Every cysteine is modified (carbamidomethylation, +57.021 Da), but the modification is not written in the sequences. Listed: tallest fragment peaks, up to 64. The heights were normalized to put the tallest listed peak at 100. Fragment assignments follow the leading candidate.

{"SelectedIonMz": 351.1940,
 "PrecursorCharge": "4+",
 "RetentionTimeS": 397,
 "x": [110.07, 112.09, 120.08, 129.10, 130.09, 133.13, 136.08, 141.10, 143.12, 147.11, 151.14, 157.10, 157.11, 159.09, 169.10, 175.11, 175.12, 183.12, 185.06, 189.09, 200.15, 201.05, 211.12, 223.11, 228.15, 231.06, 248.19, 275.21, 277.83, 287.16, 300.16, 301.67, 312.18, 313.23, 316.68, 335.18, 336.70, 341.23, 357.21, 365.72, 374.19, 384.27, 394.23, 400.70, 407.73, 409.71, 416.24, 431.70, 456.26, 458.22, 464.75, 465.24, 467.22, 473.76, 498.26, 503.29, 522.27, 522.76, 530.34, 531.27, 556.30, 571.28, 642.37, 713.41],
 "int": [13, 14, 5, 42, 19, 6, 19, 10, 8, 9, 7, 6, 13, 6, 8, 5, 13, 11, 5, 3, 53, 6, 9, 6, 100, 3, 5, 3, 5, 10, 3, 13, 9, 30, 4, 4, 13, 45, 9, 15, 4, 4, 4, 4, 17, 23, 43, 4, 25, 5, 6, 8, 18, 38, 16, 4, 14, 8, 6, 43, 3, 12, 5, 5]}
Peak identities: 147.11 (y1+ +K) | 503.29 (y4+ +ERA) | 365.72 (y6++ +AR) | 416.24 (y7++ +T) | 277.83 (y7+++) | 473.76 (y8++ +D) | 531.27 (y9++ +D) | 228.15 (b2+ +RA) | 341.23 (b3+ +L) | 456.26 (b4+ +D) | 571.28 (b5+ +D) | 129.10 (y1-H2O+) | 130.09 (y1-NH3+) | 642.37 (y5-NH3+) | 713.41 (y6-NH3+) | 357.21 (y6-NH3++) | 407.73 (y7-NH3++) | 464.75 (y8-H2O++) | 465.24 (y8-NH3++) | 522.27 (y9-H2O++) | 522.76 (y9-NH3++) | 211.12 (b2-NH3+) | 200.15 (a2+) | 313.23 (a3+) | 231.06 (internal DD) | 300.16 (internal ALD) | 112.09 (immonium R-NH3)
Proposed sequence: RALDDTARERAK
Estimated probability: 99%
Could also be: none in contention
Elemental formula: C56H100N22O20 | Bonds covered: 7 of 11 | From protein: Lamin-B1 (LMNB1, P20700) | Residues: 91-102 | Observed mass: 1400.747 Da | Stretches of unproven order: R1-A2, A7-R8, E9-A11

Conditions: This sample is of Homo sapiens origin. Enzyme used for proteolysis: trypsin. The experiment used HCD for fragmentation.